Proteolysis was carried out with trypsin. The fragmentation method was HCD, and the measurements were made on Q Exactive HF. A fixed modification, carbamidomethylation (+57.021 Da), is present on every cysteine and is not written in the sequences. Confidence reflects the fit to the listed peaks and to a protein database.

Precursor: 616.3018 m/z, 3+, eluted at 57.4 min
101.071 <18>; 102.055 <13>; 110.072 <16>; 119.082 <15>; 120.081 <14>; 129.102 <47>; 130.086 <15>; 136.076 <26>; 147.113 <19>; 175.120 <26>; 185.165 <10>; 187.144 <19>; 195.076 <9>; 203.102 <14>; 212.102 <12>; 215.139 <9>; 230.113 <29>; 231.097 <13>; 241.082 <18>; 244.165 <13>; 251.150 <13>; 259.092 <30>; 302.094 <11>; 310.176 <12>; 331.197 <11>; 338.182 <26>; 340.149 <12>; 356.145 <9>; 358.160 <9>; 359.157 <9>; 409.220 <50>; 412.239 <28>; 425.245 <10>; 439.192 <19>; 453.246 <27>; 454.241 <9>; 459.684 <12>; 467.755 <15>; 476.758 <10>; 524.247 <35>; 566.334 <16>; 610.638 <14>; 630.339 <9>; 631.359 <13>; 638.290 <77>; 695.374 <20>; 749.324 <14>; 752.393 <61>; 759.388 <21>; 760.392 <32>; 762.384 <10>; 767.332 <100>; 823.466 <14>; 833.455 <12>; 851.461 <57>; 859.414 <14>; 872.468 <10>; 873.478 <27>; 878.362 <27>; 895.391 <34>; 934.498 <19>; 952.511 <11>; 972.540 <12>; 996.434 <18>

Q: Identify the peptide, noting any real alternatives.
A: TTLHLEGVTQENDAYR, almost certain, 99%

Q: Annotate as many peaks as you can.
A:
101.071  imm Q
102.055  imm E
110.072  imm H
136.076  imm Y
175.120  y1
187.144  internal TL-CO
203.102  b2
212.102  internal TQ-H2O
215.139  internal TL
230.113  internal TQ
251.150  internal LH
338.182  y2
359.157  internal TQE
409.220  y3
439.192  y7-H2O++
453.246  b4
467.755  b9-H2O++
476.758  b9++
524.247  y4
566.334  b5
638.290  y5
695.374  b6
749.324  y6-H2O
752.393  b7
767.332  y6
823.466  a8
833.455  b8-H2O
851.461  b8
878.362  y7-NH3
895.391  y7
934.498  b9-H2O
952.511  b9
996.434  y8

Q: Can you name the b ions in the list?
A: b2, b4, b5, b6, b7, b8 and b9.

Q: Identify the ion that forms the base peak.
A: The ion at m/z 767.332 is y6, corresponding to the last 6 residues (ENDAYR), charge 1+.

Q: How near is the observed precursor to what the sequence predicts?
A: Against the calculated m/z of 616.3025, the error is -1.2 ppm.